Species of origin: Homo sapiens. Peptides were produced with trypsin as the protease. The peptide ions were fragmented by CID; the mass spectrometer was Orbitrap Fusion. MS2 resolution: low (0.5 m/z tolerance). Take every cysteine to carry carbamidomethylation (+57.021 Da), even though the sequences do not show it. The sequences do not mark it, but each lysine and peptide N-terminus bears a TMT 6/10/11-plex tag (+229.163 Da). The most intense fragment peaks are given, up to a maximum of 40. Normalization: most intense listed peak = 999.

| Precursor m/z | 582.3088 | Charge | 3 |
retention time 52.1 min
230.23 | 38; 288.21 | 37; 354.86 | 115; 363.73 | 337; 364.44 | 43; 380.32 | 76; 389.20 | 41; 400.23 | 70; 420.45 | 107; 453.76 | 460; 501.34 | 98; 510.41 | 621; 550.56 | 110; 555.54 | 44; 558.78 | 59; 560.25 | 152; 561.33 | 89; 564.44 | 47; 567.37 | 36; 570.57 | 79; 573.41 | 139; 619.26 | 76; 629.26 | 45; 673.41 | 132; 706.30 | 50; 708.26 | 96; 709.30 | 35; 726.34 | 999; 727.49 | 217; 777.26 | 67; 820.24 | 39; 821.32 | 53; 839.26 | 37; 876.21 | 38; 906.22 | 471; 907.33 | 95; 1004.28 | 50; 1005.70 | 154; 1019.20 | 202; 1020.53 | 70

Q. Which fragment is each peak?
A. y3 (400.23); y5 (629.26); y6 (726.34); y6^2 (363.73); y7 (839.26); y7^2 (420.45); b3 (619.26); b4 (706.30); b5 (777.26); b6 (906.22); b6^2 (453.76); b7^2 (510.41); b8^2 (558.78); b10^2 (673.41); y6-H2O (708.26); y6-H2O^2 (354.86); y4 or b7-H2O^2 (501.34); y6-H2O 13C (709.30); y6 13C (727.49); b6 13C (907.33)

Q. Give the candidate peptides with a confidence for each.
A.
1. M[Oxidation]EISAELPQTPQR, probability 99%

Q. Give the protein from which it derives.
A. E3 ubiquitin-protein ligase UBR1 (UBR1, Q8IWV7), residues 12 to 24.